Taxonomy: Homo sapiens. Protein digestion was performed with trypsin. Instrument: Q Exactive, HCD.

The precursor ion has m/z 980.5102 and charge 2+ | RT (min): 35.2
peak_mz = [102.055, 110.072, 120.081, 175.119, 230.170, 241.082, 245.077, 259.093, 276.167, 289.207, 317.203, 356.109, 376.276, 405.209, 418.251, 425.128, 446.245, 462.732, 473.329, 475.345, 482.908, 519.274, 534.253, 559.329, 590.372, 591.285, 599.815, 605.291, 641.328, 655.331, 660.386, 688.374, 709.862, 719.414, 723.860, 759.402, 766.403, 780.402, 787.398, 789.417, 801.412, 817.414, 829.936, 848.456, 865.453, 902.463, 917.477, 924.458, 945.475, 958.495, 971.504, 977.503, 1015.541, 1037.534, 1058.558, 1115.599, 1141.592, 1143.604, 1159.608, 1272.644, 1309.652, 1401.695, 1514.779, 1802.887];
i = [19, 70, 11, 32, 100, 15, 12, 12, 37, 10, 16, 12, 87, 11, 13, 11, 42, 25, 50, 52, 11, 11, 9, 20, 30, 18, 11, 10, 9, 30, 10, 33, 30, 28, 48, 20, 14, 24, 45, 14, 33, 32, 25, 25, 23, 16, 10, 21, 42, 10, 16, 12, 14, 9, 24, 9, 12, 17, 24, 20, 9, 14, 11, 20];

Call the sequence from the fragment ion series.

Since the precursor at m/z 980.5102 has charge 2+, its neutral mass is 1959.006 Da.

The y ions, taken from the C-terminus, build up from water plus a proton (19.018):
y1 175.119: +156.101 = R
y2 276.167: +101.048 = T
y3 405.209: +129.042 = E
y4 534.253: +129.044 = E
y5 605.291: +71.038 = A
y7 801.412: +196.121 = maybe P + V; order not shown
y8 902.463: +101.051 = T
y9 1015.541: +113.078 = L/I
y10 1143.604: +128.063 = Q
y11 1272.644: +129.040 = E
y12 1401.695: +129.051 = E
y13 1514.779: +113.084 = L/I
Subtract the last y ion from the whole peptide (MH+): 445.23 = maybe D + T, or E + S, after taking off the terminal +229.16; order not shown

Take a proton (1.007) as the start and read the b series from the N-terminus:
b1 317.203: +316.196 = S with the terminal +229.16
b2 446.245: +129.042 = E
b3 559.329: +113.084 = L/I
b4 688.374: +129.045 = E
b5 817.414: +129.040 = E
b6 945.475: +128.061 = Q
b7 1058.558: +113.083 = L/I
b8 1159.608: +101.050 = T

These singly charged ions give only part of the sequence: (tmt)-SELEEQLT<196.121>AEETR. Leu and Ile weigh the same, so both are written L.

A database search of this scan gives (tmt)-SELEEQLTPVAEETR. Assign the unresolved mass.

PV accounts for the 196.121 gap (calc. 196.121).
Calculated mass 1959.000 Da; observed 1959.006 Da.

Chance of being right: 99%
Fragment matches: y1 +R at 175.119; y2 +T at 276.167; y3 +E at 405.209; y4 +E at 534.253; y5 +A at 605.291; y7 +PV at 801.412; y8 +T at 902.463; y9 +L at 1015.541; y10 +Q at 1143.604; y11 +E at 1272.644; y12 +E at 1401.695; y13 +L at 1514.779; b1 +(tmt)-S at 317.203; b2 +E at 446.245; b3 +L at 559.329; b4 +E at 688.374; b5 +E at 817.414; b6 +Q at 945.475; b7 +L at 1058.558; b8 +T at 1159.608; b8-H2O at 1141.592; a1 at 289.207; a2 at 418.251; a5 at 789.417; a6 at 917.477; prec-H2O^2 at 971.504; Imm-E at 102.055; cleaved tag at 230.170